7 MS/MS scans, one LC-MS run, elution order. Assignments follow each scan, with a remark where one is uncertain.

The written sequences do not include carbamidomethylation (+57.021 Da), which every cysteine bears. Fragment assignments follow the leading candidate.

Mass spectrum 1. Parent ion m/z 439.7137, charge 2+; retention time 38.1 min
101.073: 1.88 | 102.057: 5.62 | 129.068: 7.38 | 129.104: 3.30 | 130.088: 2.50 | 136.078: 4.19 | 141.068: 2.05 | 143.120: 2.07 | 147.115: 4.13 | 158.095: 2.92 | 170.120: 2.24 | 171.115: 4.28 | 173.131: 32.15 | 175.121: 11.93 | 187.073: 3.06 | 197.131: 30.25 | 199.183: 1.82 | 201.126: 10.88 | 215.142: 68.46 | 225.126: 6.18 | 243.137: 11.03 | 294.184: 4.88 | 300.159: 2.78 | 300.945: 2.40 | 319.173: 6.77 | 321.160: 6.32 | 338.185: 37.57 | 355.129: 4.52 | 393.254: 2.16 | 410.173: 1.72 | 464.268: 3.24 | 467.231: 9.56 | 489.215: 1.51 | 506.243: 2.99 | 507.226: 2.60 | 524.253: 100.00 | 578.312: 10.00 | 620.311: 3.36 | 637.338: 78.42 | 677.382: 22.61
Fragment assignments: a1 102.057, y1-H2O 129.104, y1-NH3 130.088, y1 147.115, b2 187.073, y2 294.184, b4 355.129, y3 393.254
Best match: EGE[-18.0106]GMVFK (confidence 35%)

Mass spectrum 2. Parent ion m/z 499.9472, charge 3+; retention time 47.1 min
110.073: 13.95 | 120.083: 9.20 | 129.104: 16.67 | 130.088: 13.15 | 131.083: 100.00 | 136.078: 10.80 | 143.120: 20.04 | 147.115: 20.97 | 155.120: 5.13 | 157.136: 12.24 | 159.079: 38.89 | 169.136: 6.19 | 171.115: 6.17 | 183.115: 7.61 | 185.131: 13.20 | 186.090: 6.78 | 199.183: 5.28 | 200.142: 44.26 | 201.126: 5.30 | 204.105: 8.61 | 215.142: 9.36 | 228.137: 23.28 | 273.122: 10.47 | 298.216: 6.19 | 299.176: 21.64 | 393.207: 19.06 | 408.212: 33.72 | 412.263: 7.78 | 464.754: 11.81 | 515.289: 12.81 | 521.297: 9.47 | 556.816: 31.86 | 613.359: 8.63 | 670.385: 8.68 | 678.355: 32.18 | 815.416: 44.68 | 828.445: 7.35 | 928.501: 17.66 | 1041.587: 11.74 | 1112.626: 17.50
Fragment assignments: immonium H 110.073, y1-H2O 129.104, y1-NH3 130.088, a2 131.083, immonium Y 136.078, GI-CO internal 143.120, y1 147.115, IA-CO internal 157.136, b2 159.079, GI internal 171.115, IA internal 185.131, AN internal 186.090, NI-CO internal 200.142, NI internal 228.137, b3 273.122, IAL internal 298.216, ANI internal 299.176, y7^2 408.212, NIAL internal 412.263, y8^2 464.754, y5 515.289, y9^2 521.297, y10^2 556.816, y11^2 613.359, y12^2 670.385, y6 678.355, y7 815.416, y8 928.501, y9 1041.587, y10 1112.626
Best match: SANIALIHYTD[-18.0106]GIK (confidence 45%); alternatively SANIALIHYT[-18.0106]DGIK (confidence 45%)
The fragments leave the site open.

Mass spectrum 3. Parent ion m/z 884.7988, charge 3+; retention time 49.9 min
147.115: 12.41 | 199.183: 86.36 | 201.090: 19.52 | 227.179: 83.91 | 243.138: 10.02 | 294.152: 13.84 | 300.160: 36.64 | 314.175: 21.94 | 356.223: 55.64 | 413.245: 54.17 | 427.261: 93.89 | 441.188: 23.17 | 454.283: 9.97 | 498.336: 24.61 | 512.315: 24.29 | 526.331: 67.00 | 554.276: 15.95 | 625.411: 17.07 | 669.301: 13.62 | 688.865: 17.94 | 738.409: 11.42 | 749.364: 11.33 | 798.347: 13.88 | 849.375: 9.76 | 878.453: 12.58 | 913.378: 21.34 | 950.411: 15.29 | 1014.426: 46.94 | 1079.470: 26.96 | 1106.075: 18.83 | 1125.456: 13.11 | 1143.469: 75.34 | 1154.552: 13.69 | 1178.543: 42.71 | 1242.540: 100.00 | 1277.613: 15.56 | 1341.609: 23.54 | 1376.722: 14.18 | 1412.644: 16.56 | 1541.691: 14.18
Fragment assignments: -
Best match: unidentified

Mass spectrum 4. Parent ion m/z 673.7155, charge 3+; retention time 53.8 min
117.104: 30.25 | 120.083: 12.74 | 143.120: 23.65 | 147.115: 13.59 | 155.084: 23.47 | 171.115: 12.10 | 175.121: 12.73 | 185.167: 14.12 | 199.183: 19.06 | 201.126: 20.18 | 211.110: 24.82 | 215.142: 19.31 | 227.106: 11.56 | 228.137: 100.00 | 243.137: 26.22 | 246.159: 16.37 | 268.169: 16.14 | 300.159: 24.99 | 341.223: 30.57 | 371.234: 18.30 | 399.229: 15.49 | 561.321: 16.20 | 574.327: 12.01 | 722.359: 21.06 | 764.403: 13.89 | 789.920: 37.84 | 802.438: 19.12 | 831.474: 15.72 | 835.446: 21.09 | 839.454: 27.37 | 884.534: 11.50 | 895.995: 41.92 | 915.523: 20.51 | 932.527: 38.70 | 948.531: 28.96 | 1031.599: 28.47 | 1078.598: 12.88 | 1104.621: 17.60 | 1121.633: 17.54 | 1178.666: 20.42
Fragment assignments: immonium F 120.083, y1 175.121, VT internal 201.126, b2-NH3 211.110, b2 228.137, y2 246.159, b3 341.223, EKL internal 371.234, y14^2 789.920, y7 831.474, y15^2 839.454, y16^2 895.995, y8 932.527, y9 1031.599, y10 1178.666
Best match: VQLVGDDLFVTNTEKLAR at M+1 (confidence 99%)
Order not fixed by the main ion series: V1-Q2, G5-L8, N12-L16

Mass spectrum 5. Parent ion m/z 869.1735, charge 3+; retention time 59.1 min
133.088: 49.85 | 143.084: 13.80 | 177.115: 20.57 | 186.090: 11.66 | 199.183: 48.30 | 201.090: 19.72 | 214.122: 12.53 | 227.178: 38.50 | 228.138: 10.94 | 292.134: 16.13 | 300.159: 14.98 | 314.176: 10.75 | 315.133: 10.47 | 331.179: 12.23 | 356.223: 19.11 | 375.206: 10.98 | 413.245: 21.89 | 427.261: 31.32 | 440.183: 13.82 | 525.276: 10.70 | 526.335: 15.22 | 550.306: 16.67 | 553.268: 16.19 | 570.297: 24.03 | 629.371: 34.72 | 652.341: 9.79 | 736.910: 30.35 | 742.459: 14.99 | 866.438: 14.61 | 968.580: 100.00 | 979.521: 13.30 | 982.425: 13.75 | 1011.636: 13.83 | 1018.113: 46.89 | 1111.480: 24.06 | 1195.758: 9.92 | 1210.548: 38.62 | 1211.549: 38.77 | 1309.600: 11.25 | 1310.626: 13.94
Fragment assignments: b2 143.084, b3 214.122, AEN internal 315.133, b5-NH3 440.183, b6-NH3 553.268, b6 570.297, y6 629.371, b7-NH3 652.341, y7 742.459, y20^2 968.580, y10 1011.636, y21^2 1018.113, y12 1195.758
Best match: AAAENIVPNTTGAAKAIGLVLPSLQGK at M+1 (confidence 90%)
Order not fixed by the main ion series: E4-I6, P8-K15, A16-I17, G18-V20, P22-K27

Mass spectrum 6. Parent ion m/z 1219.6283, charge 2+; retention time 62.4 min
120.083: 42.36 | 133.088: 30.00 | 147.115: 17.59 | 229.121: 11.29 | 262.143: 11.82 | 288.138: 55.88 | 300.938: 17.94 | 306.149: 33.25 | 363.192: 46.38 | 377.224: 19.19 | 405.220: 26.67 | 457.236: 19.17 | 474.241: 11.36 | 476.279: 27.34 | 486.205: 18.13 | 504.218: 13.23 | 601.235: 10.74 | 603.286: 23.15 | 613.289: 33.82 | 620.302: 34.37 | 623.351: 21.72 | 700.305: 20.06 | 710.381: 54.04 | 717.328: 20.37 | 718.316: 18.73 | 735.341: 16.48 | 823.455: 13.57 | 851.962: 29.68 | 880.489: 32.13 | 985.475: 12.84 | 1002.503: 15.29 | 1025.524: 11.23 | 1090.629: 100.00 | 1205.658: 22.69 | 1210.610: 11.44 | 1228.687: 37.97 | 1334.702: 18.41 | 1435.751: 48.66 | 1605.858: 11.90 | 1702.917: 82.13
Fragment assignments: immonium F 120.083, y1 147.115, y2 262.143, b3-H2O 288.138, b3 306.149, y3 363.192, a4 377.224, b4 405.220, b5-H2O 474.241, y4 476.279, b6-H2O 603.286, PGLTED internal 613.289, y5 623.351, y6 710.381, b7-H2O 717.328, b7-NH3 718.316, b7 735.341, y16^2 851.962, y8 880.489, b10-NH3 985.475, b10 1002.503, y10 1090.629, y11 1205.658, parent-NH3^2 1210.610, y12 1334.702, y13 1435.751, y15 1605.858, y16 1702.917
Best match: GTFVSENPGLTEDPLGLSFITDK at M+1 (confidence 99%)
Order not fixed by the main ion series: G1-F3, S5-N7, G9-L10, P14-L15, G16-L17

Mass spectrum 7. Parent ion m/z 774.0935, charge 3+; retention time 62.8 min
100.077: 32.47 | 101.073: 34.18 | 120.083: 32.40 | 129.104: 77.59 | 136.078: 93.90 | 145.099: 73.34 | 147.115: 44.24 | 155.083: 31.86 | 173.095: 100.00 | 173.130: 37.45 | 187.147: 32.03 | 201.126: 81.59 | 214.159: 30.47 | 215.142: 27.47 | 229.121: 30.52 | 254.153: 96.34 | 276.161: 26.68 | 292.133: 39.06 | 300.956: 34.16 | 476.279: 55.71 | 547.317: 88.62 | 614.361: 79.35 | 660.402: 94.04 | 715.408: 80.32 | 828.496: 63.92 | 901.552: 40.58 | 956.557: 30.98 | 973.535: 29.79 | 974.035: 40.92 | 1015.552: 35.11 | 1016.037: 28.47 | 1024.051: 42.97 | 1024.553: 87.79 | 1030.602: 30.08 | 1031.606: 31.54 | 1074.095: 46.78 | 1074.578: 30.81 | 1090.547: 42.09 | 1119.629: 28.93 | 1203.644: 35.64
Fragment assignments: immonium Q 101.073, immonium F 120.083, y1-H2O 129.104, a2 145.099, y1 147.115, b2-H2O 155.083, b2 173.095, b3-H2O 254.153, y2 276.161, y4 476.279, y5 547.317, y11-NH3^2 614.361, y6 660.402, y13-NH3^2 715.408, y8 901.552, y17^2 973.535, y17^2 isotope 974.035, y18^2 1024.051, y18^2 isotope 1024.553, y9 1030.602, y9 isotope 1031.606
Best match: ATVTFNTHTTTLEQLIASIEK at M+2 (confidence 90%)
Order not fixed by the main ion series: A1-T2, F5-L12, Q14-L15, S18-I19

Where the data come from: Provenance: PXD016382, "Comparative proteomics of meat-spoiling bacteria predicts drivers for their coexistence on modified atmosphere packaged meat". Proteolysis: trypsin. MS instrument: Q Exactive HF-X | fragmentation: HCD.